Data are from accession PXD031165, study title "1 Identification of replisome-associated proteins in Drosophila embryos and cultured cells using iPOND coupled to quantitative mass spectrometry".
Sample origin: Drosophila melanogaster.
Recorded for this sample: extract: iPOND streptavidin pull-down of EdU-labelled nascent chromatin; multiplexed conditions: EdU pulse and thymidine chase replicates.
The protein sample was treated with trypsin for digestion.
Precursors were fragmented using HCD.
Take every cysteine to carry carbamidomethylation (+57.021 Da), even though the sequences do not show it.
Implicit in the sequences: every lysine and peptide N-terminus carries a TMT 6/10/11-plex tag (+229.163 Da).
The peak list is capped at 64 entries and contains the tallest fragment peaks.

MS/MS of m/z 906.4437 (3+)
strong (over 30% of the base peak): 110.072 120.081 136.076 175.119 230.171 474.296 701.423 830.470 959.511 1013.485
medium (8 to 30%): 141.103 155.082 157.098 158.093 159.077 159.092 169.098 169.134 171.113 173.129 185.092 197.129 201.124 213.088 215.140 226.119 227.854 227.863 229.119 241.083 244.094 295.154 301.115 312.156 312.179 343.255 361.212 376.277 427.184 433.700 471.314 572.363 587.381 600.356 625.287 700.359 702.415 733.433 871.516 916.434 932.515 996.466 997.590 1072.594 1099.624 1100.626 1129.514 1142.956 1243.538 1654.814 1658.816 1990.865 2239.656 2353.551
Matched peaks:
175.12	y1
312.18	y2
700.36	y6
916.43	y8
1013.49	y9
1243.54	y11
361.21	b1
474.30	b2
587.38	b3
701.42	b4
830.47	b5
959.51	b6
1072.59	b7
158.09	y1-17
295.15	y2-17
996.47	y9-17
110.07	imm(H)
230.17	whole tag
Candidates, best first:
1. MIINEELMASLDDPSETVGMHR (almost certain, 99%)
Modifications: only the fixed ones
Formula: C111[13C]4H190N29[15N]O39S3
Calculated monoisotopic mass: 2716.3073 Da
Precursor error: +0.7 ppm
Intensity explained: 45%
Bond coverage: 13 of 21
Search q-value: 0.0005
Protein: Eukaryotic translation initiation factor 3 subunit C (eIF3c, A1ZAX1)
Position in protein: 791-812
Species: Drosophila melanogaster
Order taken from the database: M8-L11, S15-E16, T17-M20